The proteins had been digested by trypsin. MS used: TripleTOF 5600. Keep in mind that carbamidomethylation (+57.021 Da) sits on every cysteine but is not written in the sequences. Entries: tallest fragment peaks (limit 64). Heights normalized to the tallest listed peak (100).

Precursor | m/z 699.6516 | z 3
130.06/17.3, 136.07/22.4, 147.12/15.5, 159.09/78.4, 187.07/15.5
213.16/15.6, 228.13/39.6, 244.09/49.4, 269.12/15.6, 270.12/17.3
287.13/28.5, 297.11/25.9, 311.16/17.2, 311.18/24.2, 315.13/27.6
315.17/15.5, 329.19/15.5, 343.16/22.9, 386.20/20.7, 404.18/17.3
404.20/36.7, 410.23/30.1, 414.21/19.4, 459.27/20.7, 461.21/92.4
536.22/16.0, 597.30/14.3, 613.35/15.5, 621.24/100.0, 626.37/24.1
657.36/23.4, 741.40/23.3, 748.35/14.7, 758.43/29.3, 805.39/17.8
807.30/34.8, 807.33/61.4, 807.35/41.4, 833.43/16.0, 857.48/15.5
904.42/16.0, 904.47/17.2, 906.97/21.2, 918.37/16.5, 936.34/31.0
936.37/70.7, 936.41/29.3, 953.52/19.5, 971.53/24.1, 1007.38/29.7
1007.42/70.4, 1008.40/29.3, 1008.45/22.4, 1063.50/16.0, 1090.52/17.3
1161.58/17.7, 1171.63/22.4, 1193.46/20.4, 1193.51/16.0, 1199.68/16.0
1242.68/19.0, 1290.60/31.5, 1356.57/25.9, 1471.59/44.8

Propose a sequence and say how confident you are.
ADGAVLVDYWAEWCGPCK (99%)

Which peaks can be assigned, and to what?
136.07  imm(Y)
147.12  y1
159.09  imm(W)
187.07  b2
228.13  internal GAV
244.09  b3
297.11  b4-H2O
315.13  b4
343.16  internal DGAV
404.20  y3
461.21  y4
536.22  internal DYWA
621.24  y5
807.33  y6
904.42  b9
918.37  y7-H2O
936.37  y7
1007.42  y8
1090.52  b10
1290.60  b12
1356.57  y10
1471.59  y11

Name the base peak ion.
Peak m/z 621.24 -> y5: the last 5 residues (CGPCK), charge 1+.

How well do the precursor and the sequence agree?
The deviation from the calculated m/z of 699.6450 is +9.4 ppm.

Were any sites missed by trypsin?
No missed sites.

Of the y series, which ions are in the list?
y1, y3, y4, y5, y6, y7, y8, y10 and y11.